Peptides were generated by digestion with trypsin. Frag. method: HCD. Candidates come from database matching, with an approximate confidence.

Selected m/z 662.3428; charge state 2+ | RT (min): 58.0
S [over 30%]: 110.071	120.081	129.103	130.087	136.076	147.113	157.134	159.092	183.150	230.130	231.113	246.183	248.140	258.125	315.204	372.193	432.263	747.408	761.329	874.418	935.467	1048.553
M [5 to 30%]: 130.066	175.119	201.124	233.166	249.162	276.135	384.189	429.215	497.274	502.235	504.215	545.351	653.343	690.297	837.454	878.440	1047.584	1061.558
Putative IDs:
#1 QFLGMSDLWVK	confident, 99%
Modifications: none
Monoisotopic mass: 1322.6693 Da
Measured neutral mass: 1322.671 Da
Explained peaks:
y1 147.113
y2 246.183
y3 432.263
y4 545.351
y6 747.408
y7 878.440
y8 935.467
y9 1048.553
b2 276.135
y1-H2O 129.103
y1-NH3 130.087
b2-H2O 258.125
b3-NH3 372.193
b4-NH3 429.215
b7-H2O 761.329
b8-H2O 874.418
a2 248.140
precursor-H2O²⁺ 653.343
internal SDLW 502.235
imm. F 120.081
imm. W 159.092